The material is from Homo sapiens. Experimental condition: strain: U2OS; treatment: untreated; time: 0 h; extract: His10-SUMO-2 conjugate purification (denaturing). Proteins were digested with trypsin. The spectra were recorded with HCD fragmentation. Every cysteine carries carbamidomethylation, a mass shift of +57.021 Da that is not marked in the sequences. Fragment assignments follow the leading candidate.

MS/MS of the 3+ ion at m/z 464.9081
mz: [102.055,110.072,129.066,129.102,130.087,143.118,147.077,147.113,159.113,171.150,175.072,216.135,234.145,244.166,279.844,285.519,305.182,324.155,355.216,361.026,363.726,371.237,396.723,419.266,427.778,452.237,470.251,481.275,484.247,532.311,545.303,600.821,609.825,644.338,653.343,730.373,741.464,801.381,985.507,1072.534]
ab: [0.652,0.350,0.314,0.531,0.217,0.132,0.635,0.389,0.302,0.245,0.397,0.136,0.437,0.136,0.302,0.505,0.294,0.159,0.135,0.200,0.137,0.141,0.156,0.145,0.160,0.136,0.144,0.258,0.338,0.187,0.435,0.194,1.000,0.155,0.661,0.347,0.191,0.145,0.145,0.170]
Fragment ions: [(147.11, "y1 +K"), (234.15, "y2 +S"), (305.18, "y3 +A"), (532.31, "y5 +NI"), (481.28, "y9^2"), (545.30, "y10^2 +Q"), (609.83, "y11^2 +E"), (653.34, "y12^2 +S"), (175.07, "b2 +SS"), (129.10, "y1-H2O"), (130.09, "y1-NH3"), (216.14, "y2-H2O"), (600.82, "y11-H2O^2"), (644.34, "y12-H2O^2"), (147.08, "a2"), (102.06, "Imm-E")]
Peptide: SSEQSRSVNIASK 99%
Modifications: none; Monoisotopic mass: 1391.7005 Da; Precursor mass error: +1.4 ppm; Intensity explained: 56%; Cleavages seen: 8 of 12; Protein match: Bromodomain adjacent to zinc finger domain protein 1A (BAZ1A, Q9NRL2); Position in protein: 1384-1396; Observed mass: 1391.702 Da